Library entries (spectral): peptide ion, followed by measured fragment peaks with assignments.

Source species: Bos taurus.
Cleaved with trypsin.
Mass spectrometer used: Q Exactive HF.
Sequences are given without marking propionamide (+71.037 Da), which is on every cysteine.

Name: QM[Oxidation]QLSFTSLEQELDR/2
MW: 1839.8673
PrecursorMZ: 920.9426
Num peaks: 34
129.101 28
136.075 30
175.119 40 y1
185.092 21
195.075 27
204.086 25
212.103 26 b2-64
212.956 28
212.977 46
243.135 19 internal-LE
259.075 28 b2-17
276.099 33 b2
356.198 19
387.131 93 b3-17
500.216 25 b4-17
540.271 23 b5-64
587.249 23 b5-17
631.782 57
695.305 17
769.367 19
789.371 46 y6
879.936 48
880.419 34
911.927 100 prec-18^2
989.484 41 y8
1090.532 52 y9
1196.595 20
1198.567 41
1237.599 45 y10
1262.572 39
1263.557 45
1324.621 98 y11
1437.703 38 y12
1565.769 25 y13
Certainty: 0.99

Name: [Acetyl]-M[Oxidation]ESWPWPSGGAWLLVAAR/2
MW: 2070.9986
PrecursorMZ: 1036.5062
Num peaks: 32
155.231 4
159.092 15 imm(W)
162.377 4
171.076 5
175.118 5 y1
180.619 5
190.053 58 b1
212.957 9
255.097 7 b2-64
256.109 6
256.144 21 internal-WP-28
284.139 26 internal-WP
317.192 13 y3
319.095 17 b2
378.132 5 a3
385.148 4
388.118 36 b3-18
389.116 6
406.129 24 b3
406.183 4
437.506 5
510.196 9
574.195 33 b4-18
599.334 6 y12^2
599.840 7 y12^2 iso1
1013.578 7 y10
1016.430 4
1088.719 5
1197.673 100 y12
1383.746 7 y13
1480.808 95 y14
1667.845 5
Certainty: 0.99